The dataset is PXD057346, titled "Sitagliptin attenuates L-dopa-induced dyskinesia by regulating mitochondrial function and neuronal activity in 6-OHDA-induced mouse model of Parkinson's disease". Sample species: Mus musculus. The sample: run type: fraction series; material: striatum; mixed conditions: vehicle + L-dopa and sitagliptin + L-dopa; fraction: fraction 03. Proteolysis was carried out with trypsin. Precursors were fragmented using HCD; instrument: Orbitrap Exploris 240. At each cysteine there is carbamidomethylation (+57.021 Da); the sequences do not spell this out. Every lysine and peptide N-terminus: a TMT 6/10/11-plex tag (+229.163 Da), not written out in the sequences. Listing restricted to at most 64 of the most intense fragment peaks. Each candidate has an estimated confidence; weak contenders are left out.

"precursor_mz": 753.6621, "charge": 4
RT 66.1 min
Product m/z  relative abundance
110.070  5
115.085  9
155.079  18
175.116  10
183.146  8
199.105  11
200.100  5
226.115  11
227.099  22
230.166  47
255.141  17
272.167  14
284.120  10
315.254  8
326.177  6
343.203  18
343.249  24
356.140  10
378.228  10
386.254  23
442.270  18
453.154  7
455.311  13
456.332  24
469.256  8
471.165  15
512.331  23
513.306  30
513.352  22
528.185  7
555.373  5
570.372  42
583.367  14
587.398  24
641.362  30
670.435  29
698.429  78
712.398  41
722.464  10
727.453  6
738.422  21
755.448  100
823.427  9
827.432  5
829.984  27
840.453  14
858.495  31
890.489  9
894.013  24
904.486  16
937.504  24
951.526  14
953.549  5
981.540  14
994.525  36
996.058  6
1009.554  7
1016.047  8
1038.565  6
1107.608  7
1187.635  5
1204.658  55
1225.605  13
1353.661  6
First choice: LLGGQGPEEDAGPKPLGPQAQAVAPR - 99%
Elemental formula: C127[13C]8H221N35[15N]2O40
Explained intensity: 90%
Bond coverage: 23 of 25
Protein's organism: Mus musculus
Residues the ladder does not order: P7-E8, P13-K14
Peak identities:
155.079: GP internal
175.116: y1
199.105: PE-CO internal
200.100: QA internal
226.115: PQ internal
227.099: PE internal
230.166: tag ion
255.141: y2-NH3
272.167: y2
284.120: GPE internal
315.254: a1
326.177: y3-NH3
343.203: y3
343.249: b1
356.140: PEE internal
442.270: y4
455.311: PK internal
456.332: b2
469.256: y9++
471.165: PEED internal
512.331: GPK internal
513.306: y5
513.352: b3
570.372: b4
583.367: AGPK internal
641.362: y6
670.435: a5
698.429: b5
712.398: y7
722.464: PKPLG internal
727.453: a6
738.422: b6-NH3
755.448: b6
823.427: y8-NH3
829.984: y14++
840.453: y8
858.495: y15++
894.013: y16++
904.486: b14++
937.504: y9
951.526: y17++
953.549: a8
981.540: b8
994.525: y10
1009.554: b16++
1016.047: y18++
1107.608: y11
1187.635: y12-NH3
1204.658: y12
1225.605: b10
1353.661: b12